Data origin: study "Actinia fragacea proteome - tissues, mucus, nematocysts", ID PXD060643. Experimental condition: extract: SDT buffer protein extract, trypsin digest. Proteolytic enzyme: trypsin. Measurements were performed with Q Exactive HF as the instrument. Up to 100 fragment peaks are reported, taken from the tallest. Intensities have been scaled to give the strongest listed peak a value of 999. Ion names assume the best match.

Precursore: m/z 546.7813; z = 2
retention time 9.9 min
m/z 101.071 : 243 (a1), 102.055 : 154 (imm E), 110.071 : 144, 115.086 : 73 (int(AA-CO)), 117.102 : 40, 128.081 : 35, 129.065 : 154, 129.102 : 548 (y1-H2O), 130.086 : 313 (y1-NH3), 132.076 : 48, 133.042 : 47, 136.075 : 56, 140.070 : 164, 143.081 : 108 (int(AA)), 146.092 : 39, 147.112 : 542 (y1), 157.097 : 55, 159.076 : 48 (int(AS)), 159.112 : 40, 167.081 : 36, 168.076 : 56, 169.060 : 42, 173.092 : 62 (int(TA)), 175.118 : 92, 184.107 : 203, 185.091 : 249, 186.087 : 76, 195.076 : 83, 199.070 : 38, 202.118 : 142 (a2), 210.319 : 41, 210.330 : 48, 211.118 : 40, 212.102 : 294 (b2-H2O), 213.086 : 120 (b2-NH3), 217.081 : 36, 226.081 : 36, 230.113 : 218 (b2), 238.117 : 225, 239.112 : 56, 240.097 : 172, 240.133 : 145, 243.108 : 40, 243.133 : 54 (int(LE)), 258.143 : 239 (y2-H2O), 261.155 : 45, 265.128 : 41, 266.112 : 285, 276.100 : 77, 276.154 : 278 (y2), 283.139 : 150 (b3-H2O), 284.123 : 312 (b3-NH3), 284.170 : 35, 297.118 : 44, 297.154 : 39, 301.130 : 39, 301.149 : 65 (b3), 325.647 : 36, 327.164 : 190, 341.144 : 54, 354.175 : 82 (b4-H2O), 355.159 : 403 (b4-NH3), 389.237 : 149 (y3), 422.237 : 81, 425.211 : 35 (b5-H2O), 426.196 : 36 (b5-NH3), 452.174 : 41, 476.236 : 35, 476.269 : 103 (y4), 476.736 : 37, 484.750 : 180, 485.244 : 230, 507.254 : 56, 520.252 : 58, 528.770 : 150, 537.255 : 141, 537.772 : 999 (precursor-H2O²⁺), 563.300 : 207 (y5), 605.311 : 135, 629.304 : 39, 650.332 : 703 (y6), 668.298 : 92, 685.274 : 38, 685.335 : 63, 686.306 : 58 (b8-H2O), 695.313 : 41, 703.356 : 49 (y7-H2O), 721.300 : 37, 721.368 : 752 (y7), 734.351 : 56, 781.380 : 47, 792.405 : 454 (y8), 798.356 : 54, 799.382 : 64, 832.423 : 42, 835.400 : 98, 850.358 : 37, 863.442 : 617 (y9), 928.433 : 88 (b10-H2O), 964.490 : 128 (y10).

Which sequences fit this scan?
QTAAASSSLEK (very strong)

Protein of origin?
Actin, cytoplasmic-like (LOC116301916, A0A6P8IJM9, Actinia tenebrosa), residues 229 to 239.

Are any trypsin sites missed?
Missed cleavages: none.

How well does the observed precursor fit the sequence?
Referenced to the computed m/z of 546.7802, the error is +2.0 ppm.

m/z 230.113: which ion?
mz=230.113; ion=b2; description=the first 2 residues (QT), charge 1+